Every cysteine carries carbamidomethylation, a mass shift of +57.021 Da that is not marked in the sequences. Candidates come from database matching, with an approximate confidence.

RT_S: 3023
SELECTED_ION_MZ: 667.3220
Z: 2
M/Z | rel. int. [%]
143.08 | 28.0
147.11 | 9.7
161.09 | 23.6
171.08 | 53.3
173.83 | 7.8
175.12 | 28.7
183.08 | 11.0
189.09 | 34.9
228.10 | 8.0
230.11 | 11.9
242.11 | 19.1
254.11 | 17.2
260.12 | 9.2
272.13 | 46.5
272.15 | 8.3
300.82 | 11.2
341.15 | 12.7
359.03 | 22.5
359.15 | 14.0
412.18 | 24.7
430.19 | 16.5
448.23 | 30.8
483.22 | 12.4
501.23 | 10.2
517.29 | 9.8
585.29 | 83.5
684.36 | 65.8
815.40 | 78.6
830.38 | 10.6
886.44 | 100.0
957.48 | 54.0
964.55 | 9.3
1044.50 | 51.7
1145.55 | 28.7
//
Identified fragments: 143.08 (AA internal), 161.09 (a2), 171.08 (b2-18), 175.12 (y1), 189.09 (b2), 230.11 (SAA internal), 242.11 (TSA-18 internal), 260.12 (TSA internal), 272.13 (b3-18), 359.15 (b4-18), 430.19 (b5-18), 448.23 (y3), 501.23 (b6-18), 585.29 (y4), 684.36 (y5), 815.40 (y6), 886.44 (y7), 957.48 (y8), 1044.50 (y9), 1145.55 (y10)
ID: STTSAAMVHCLR, 99%
PTMs: only the fixed ones
Molecular formula: C53H92N18O18S2
Calculated monoisotopic mass: 1332.6278 Da
Intensity explained: 82%
Backbone bonds with an ion: 9 of 11
Protein match: Carboxylic ester hydrolase (rCG_44286, A6KD47)
Residues: 275-286
Species: Rattus norvegicus
Measured neutral mass: 1332.629 Da

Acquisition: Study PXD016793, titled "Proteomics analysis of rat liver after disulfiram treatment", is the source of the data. Sample from Rattus norvegicus. Sample details: strain: Sprague-Dawley; material: liver; treatment: disulfiram; dose: 100 mg/kg body weight; medium: standard diet; time: 12 weeks. Enzymatic digestion was performed using trypsin. Tandem mass spectra were obtained on Q Exactive by means of HCD fragmentation.